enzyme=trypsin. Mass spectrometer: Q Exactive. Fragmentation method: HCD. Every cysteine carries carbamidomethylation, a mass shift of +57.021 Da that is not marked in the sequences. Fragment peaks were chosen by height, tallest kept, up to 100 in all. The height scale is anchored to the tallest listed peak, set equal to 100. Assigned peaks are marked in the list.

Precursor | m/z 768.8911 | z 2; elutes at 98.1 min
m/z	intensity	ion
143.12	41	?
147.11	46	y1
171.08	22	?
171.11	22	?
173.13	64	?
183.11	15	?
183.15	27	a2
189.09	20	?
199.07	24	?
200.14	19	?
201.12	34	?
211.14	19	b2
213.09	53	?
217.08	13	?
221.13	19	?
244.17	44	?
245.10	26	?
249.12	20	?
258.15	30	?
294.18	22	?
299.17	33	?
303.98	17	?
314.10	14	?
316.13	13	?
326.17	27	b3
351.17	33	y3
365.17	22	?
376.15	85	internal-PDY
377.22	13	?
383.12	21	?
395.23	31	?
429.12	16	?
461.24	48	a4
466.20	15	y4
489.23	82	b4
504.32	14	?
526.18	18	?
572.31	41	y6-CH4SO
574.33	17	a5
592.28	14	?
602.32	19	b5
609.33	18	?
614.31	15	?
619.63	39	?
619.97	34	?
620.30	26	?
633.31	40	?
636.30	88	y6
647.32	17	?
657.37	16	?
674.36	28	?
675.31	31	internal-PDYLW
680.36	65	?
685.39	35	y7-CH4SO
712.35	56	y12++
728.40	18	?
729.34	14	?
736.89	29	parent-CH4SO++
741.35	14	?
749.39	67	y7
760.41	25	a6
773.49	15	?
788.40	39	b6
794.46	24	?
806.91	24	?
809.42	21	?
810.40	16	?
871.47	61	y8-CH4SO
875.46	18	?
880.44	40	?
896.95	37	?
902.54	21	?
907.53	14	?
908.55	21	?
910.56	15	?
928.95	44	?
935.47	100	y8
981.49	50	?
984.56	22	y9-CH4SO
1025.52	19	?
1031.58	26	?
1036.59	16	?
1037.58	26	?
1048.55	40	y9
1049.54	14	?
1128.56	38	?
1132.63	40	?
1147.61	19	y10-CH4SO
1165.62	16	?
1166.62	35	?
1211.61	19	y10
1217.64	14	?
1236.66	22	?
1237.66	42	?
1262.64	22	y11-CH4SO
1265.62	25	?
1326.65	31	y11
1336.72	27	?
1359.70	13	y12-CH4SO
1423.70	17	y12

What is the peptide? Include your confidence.
IPDYLWLGLDGM(ox)K
Conf.: firm
Likely interfering peptide: ESDDPM(ox)AYIHFTAEGEVTFK/3 at m/z 768.35, with 217.08 is b2; 294.18 is y2; 395.23 is y3; 680.36 is y6; 880.44 is y8; 981.49 is y9; 1128.56 is y10; 1265.62 is y11